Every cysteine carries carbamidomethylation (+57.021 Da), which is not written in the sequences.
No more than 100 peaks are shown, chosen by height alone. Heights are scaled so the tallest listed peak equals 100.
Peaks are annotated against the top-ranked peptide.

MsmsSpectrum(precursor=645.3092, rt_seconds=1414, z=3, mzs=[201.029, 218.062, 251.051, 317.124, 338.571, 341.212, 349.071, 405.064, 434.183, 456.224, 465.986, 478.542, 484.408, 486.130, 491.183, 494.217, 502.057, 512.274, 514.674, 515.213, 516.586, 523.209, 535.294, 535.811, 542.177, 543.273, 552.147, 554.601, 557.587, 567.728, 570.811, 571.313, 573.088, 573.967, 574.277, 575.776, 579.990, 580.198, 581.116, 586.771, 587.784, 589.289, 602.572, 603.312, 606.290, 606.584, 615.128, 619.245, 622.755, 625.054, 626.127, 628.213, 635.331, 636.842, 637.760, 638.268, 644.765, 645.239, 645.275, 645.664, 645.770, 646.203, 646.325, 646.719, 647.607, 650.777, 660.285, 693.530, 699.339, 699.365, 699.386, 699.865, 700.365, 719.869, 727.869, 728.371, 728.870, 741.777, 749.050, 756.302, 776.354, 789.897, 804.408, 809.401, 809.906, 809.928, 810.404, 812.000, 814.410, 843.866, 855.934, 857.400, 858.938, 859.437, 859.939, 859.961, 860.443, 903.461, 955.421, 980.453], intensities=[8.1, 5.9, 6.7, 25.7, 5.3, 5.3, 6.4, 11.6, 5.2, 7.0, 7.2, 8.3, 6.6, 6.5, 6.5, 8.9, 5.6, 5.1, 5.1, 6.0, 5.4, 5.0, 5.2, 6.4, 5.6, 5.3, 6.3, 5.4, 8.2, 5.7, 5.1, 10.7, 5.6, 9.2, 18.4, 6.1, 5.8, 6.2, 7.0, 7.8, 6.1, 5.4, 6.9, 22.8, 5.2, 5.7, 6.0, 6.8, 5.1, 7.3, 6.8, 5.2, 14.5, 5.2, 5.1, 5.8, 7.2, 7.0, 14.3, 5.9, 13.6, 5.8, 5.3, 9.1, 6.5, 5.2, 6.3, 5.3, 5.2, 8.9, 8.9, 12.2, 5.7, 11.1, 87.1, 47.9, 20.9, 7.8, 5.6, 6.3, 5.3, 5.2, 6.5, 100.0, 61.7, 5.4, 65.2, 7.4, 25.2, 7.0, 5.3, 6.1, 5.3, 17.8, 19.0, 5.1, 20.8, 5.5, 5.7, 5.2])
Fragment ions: 814.410 -> y8, 535.294 -> y10(2+), 570.811 -> y11(2+), 635.331 -> y12(2+), 699.365 -> y13(2+), 727.869 -> y14(2+), 809.401 -> y15(2+), 858.938 -> y16(2+), 317.124 -> b3, 699.865 -> y13(2+) isotope, 700.365 -> y13(2+) 2nd isotope, 728.371 -> y14(2+) isotope, 728.870 -> y14(2+) 2nd isotope, 809.906 -> y15(2+) isotope, 810.404 -> y15(2+) 2nd isotope
Ranked matches:
1. GCVYGQEAVRPSVGPMAR 0.90
Modified residues: only the fixed ones
Chemical formula: C81H132N26O25S2
Calculated mass: 1932.9298 Da
Precursor error: -12.4 ppm
Matched intensity: 44%
Bonds covered: 8 of 17
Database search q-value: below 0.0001
Neutral mass: 1932.906 Da

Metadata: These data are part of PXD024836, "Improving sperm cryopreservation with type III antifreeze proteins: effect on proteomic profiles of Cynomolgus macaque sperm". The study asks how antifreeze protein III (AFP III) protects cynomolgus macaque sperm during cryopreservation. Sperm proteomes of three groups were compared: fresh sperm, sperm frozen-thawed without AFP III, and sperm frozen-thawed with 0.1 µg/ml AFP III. Conditions of this sample: organism: Macaca fascicularis; material: sperm. The peptides result from digestion with trypsin. Data were collected on timsTOF Pro.